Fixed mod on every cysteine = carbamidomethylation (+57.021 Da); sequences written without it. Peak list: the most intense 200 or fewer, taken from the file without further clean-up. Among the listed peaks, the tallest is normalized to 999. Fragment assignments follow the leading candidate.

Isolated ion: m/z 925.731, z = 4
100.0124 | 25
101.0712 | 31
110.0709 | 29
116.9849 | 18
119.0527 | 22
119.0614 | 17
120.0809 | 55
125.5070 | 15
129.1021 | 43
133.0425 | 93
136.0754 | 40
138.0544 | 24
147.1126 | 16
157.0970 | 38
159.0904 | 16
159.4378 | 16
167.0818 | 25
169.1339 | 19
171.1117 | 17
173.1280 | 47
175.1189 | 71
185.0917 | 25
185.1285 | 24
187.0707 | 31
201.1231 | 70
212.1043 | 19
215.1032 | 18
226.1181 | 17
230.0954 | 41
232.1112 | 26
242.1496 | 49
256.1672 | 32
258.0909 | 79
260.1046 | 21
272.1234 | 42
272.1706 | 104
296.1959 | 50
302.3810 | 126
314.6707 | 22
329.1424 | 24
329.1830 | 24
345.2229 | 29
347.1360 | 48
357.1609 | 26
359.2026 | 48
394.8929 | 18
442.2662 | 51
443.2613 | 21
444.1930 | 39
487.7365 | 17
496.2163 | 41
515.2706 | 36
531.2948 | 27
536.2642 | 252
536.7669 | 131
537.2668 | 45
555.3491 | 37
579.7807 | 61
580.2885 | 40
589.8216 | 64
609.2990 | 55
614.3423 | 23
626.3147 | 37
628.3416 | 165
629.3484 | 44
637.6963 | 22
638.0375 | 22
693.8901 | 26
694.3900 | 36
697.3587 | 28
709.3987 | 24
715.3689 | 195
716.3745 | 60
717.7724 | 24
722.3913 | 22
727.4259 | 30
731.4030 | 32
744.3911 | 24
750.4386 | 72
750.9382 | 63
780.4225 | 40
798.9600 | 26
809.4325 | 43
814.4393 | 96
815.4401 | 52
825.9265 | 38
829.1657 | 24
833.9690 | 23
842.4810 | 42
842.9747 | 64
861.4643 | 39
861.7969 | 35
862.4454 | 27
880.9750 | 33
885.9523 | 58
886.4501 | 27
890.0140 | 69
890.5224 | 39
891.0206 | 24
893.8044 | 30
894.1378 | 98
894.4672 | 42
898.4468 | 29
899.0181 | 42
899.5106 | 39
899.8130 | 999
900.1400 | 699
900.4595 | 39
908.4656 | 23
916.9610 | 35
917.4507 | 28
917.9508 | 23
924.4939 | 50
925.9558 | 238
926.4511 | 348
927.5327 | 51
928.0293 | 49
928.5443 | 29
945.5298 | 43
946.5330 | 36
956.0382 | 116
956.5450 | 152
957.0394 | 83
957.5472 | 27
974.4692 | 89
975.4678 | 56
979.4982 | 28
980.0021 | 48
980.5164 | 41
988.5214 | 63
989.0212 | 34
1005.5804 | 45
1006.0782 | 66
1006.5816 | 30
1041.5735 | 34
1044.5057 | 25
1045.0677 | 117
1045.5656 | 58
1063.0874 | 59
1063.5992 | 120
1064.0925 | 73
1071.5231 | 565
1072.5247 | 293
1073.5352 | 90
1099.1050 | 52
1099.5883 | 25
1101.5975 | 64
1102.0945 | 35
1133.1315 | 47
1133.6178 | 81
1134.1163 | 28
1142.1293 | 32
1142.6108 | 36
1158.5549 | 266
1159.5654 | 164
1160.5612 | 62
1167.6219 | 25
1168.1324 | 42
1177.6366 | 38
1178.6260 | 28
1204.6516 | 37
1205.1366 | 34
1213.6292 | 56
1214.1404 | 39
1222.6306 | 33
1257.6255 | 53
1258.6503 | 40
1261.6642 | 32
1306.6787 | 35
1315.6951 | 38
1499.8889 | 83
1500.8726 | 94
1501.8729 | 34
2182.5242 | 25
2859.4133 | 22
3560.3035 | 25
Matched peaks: 1071.5231 y10, 1072.5247 y10 M+1, 1158.5549 y11, 536.2642 y10++, 715.3689 y7, 628.3416 y6, 1159.5654 y11 M+1, 956.5450 b18++ M+1, 536.7669 y10++ M+1, 1063.5992 b20++ M+1, 956.0382 b18++, 272.1706 y2, 814.4393 y8, 1500.8726 b13 M+1, 133.0425 Imm-C(cam), 1073.5352 y10 M+2, 974.4692 y9, 1499.8889 b13, 957.0394 b18++ M+2, 1133.6178 b22-NH3++, 258.0909 PC internal, 1064.0925 b20++ M+2, 750.4386 b13++, 175.1189 y1, 201.1231 b2, 890.0140 b16-H2O++, 1006.0782 b19++ M+1, 842.9747 b15++ M+1, 750.9382 b13++ M+1, 1160.5612 y11 M+2, 579.7807 y11++, 716.3745 y7 M+1, 1063.0874 b20++, 1213.6292 b23-NH3++, 975.4678 y9 M+1, 1257.6255 y12, 815.4401 y8 M+1, 927.5327 b17++, 442.2662 b4, 296.1959 b3-H2O, 242.1496 LQ internal, 928.0293 b17++ M+1, 347.1360 SCV internal, 359.2026 y3, 1133.1315 b22-H2O++, 173.1280 a2, 1005.5804 b19++, 537.2668 y10++ M+2, 629.3484 y6 M+1, 129.1021 GV-CO internal, 842.4810 b15++, 272.1234 GVD internal, 899.0181 b16++, 230.0954 PC-CO internal, 136.0754 Imm-Y, 580.2885 y11++ M+1, 444.1930 CVSP internal, 899.5106 b16++ M+1, 890.5224 b16-H2O++ M+1, 1214.1404 b23-NH3++ M+1, 157.0970 GV internal, 555.3491 b5, 694.3900 b12++ M+1, 1306.6787 b25-NH3++, 1501.8729 b13 M+2, 1142.1293 b22++, 187.0707 DA internal, 101.0712 Imm-Q, 1006.5816 b19++ M+2, 110.0709 Imm-H, 928.5443 b17++ M+2, 1134.1163 b22-NH3++ M+1, 697.3587 y7-H2O, 957.5472 b18++ M+3, 531.2948 y5, 357.1609 PCV internal, 798.9600 b14++, 693.8901 b12++, 232.1112 CV-CO internal, 167.0818 PS-H2O internal, 185.0917 PS internal, 329.1830 SLQ internal, 329.1424 GGVD internal, 891.0206 b16-H2O++ M+2, 833.9690 b15-NH3++, 638.0375 b18+++ M+1, 314.6707 y6++, 637.6963 b18+++, 260.1046 CV internal, 215.1032 VD internal, 171.1117 IG internal, 487.7365 y9++
Peptide call: LSLQLPILHHAYLPSIGGVDASCVSPCVSPTASPR [0.99]
Intensity explained: 55%
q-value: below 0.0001
Neutral mass: 3698.895 Da

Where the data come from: The study covers Mus musculus and Rattus norvegicus. Sample details: material: brain membrane fraction; treatment: none (input membranes); method: Q Exactive HF-X, HCD top25. The digestion used trypsin. Tandem mass spectra were obtained by HCD.